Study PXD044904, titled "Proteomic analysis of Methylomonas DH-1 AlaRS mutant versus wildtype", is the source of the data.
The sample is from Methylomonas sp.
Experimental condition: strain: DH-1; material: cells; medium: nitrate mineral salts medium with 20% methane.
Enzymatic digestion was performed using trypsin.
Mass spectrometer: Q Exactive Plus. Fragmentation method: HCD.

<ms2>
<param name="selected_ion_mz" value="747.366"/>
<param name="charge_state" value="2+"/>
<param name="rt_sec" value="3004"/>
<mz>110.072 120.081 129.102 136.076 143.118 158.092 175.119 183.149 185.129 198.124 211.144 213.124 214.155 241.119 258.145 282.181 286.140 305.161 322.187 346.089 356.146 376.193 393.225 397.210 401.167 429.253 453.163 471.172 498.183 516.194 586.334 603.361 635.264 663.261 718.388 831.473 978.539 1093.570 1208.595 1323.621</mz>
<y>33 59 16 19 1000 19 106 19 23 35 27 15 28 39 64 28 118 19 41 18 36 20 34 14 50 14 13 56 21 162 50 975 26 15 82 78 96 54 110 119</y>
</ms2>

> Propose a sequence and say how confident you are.
[Carbamidomethyl]-IDDDFLDPLAFR (90%)

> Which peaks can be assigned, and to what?
immonium F (120.081), a1 (143.118), y1-NH3 (158.092), y1 (175.119), internal PL-CO (183.149), internal LA (185.129), internal PL (211.144), a2 (258.145), internal PLA (282.181), b2 (286.140), y2-NH3 (305.161), y2 (322.187), internal DDD (346.089), y3 (393.225), internal DPLA (397.210), b3 (401.167), internal PLAF (429.253), b4-H2O (498.183), b4 (516.194), y5-NH3 (586.334), y5 (603.361), a5 (635.264), b5 (663.261), y6 (718.388), y7 (831.473), y8 (978.539), y9 (1093.570), y10 (1208.595), y11 (1323.621)

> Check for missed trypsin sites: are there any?
No.

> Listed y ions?
y1, y2, y3, y5, y6, y7, y8, y9, y10 and y11.

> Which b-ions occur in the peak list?
b2, b3, b4 and b5.

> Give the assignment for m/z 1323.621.
That's y11 at m/z 1323.621, in other words the last 11 residues (DDDFLDPLAFR), charge 1+.